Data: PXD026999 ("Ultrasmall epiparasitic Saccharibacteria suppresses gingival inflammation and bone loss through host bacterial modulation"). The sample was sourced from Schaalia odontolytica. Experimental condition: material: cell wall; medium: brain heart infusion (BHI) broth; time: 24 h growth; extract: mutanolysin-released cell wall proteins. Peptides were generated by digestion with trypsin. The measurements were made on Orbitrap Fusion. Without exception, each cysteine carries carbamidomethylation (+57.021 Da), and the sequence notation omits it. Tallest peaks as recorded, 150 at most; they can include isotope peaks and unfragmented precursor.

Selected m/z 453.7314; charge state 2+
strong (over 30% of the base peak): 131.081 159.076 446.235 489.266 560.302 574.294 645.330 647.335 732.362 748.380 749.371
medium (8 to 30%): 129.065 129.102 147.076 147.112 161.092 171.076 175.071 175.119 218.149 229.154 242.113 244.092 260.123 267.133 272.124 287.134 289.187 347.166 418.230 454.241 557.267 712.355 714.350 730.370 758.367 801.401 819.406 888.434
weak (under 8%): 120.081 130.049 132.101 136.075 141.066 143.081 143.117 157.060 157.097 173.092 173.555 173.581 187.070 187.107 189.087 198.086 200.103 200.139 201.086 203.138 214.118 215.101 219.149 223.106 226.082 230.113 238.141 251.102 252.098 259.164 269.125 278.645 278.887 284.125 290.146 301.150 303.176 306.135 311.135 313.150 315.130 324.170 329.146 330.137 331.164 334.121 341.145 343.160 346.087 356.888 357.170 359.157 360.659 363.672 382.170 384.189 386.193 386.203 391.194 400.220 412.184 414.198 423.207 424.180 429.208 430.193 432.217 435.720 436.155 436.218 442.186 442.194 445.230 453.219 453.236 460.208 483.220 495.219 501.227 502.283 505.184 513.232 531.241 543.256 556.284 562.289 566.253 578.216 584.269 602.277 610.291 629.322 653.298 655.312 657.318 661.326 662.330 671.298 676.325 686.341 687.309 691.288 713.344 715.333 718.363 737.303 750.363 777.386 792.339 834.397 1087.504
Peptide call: SATSAAEAAK (prob. 0.99)
Modified residues: none
Calculated monoisotopic mass: 905.4454 Da
Precursor mass error: +3.1 ppm
Explained intensity: 45%
Cleavages seen: 8 of 9
Organism: Schaalia odontolytica
Cleavage: one end was not made by the enzyme
Peak annotations: y1 147.112; y2 218.149; y3 289.187; y4 418.230; y5 489.266; y6 560.302; y7 647.335; y7^2+ 324.170; y8 748.380; b2 159.076; b3 260.123; y1-H2O 129.102; y2-H2O 200.139; y4-H2O 400.220; y7-H2O 629.322; y8-H2O 730.370; y9-H2O 801.401; b2-H2O 141.066; b3-H2O 242.113; b4-H2O 329.146; b8-H2O 671.298; a2 131.081; AA internal 143.081; TS-CO internal 161.092; TS-H2O internal 171.076; AT internal 173.092; TS internal 189.087; AE internal 201.086; SAA internal 230.113; AAE internal 272.124; AAEA internal 343.160; SAAE internal 359.157